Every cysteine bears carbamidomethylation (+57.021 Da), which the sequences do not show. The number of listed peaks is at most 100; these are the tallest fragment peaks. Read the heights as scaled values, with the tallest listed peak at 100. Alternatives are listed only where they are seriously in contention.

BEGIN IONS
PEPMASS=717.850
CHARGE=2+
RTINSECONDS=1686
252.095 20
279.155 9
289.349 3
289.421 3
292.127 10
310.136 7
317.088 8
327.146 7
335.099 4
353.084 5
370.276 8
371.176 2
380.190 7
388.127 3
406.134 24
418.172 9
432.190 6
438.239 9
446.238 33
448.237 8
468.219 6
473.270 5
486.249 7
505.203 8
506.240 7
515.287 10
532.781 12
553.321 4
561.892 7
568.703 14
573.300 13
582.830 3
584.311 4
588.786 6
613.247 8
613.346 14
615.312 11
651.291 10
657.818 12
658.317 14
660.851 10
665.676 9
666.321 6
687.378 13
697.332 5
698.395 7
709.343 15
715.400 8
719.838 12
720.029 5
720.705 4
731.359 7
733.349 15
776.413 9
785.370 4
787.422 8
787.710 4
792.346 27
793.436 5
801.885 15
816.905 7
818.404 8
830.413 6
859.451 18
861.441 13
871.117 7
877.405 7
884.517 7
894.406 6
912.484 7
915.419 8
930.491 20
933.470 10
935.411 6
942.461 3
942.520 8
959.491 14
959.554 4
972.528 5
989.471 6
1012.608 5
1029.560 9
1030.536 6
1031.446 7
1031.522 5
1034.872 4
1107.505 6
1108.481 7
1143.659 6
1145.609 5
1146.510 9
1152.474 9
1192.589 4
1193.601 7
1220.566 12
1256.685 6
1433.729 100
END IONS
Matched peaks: 446.24: y4, 859.45: y7 +YLH, 930.49: y8 +A, 1029.56: y9 +V, 515.29: y9^2, 335.10: b3 +CSS, 406.13: b4 +A, 505.20: b5 +V, 317.09: b3-18, 388.13: b4-18, 709.34: prec-17^2
Proposed sequence: CSSAVAYLHPAMK
Reliability: 90%
Molecular formula: C62H99N17O18S2
Theoretical neutral mass: 1433.6795 Da
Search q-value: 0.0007
Neutral mass: 1433.685 Da

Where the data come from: Sample organism: Caulobacter vibrioides NA1000. Sample details: strain: NA1000; material: whole cells. Digest: trypsin. The mass spectrometer used for acquisition was timsTOF Pro.